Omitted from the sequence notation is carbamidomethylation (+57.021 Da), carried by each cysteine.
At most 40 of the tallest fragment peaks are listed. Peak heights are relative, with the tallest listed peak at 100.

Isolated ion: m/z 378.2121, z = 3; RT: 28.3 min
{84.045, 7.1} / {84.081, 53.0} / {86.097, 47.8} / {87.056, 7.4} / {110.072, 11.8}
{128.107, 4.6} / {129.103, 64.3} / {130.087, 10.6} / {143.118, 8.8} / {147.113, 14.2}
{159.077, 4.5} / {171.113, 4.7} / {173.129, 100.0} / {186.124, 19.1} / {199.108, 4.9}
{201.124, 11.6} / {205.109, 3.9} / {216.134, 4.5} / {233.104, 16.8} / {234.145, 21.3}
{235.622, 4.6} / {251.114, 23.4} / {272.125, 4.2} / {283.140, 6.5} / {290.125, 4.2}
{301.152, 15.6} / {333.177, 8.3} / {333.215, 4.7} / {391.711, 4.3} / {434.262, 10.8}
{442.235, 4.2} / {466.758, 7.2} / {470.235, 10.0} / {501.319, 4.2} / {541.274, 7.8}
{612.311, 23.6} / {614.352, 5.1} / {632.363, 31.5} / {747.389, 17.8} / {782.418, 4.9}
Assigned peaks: 147.113 y1 +K; 234.145 y2 +S; 333.215 y3 +V; 434.262 y4 +T; 632.363 y6 +PT; 747.389 y7 +D; 466.758 y9^2 +GK; 201.124 b2 +SL; 129.103 y1-H2O; 130.087 y1-NH3; 216.134 y2-H2O; 614.352 y6-H2O; 391.711 b8-H2O^2; 173.129 a2; 143.118 internal-LG-CO; 171.113 internal-LG; 186.124 internal-GK; 199.108 internal-PT; 301.152 internal-GKD; 84.081 imm K-NH3; 86.097 imm L/I
Ranking: {"SLGKDPTTVSK": "99%"}
Modified residues: none
Mass error: +0.8 ppm
Explained intensity: 74%
Protein match: Putative transcriptional regulator (PBR_2709, D8DX86)
Location: 28-38
Taxon: Segatella baroniae
Neutral mass: 1131.614 Da
Residues the ladder does not order: S1-L2, G3-K4, P6-T7

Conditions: Biological source: Segatella baroniae B14. Peptides were produced with trypsin as the protease. Fragmentation by HCD; spectra measured on Q Exactive HF.